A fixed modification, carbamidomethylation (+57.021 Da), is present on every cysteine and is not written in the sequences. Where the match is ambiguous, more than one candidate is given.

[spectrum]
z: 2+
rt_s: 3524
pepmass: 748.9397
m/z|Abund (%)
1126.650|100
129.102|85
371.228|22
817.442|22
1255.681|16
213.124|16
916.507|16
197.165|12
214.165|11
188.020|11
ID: KIEPIVLETANAAK [0.90]
Modified residues: none
Molecular formula: C67H117N17O21
Matched intensity: 84%
Bonds covered: 4 of 13
Protein: Ribosome-binding ATPase YchF (ychF, A0AAD3X3V4)
Neutral mass: 1495.865 Da
Peak annotations: {"817.442": "y8", "916.507": "y9", "1126.650": "y11", "1255.681": "y12", "371.228": "b3", "129.102": "y1-18"}

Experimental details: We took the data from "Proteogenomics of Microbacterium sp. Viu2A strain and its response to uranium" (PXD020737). Organism(s): Microbacterium sp. Proteins separated briefly by SDS-PAGE, excised as polyacrylamide bands, trypsin-digested; peptides analysed by nanoLC-MS/MS on a Q Exactive HF with a 180-min gradient. Conditions of this sample: strain: Viu2A. Cleaved with trypsin. The mass spectrometer used for acquisition was Q Exactive HF.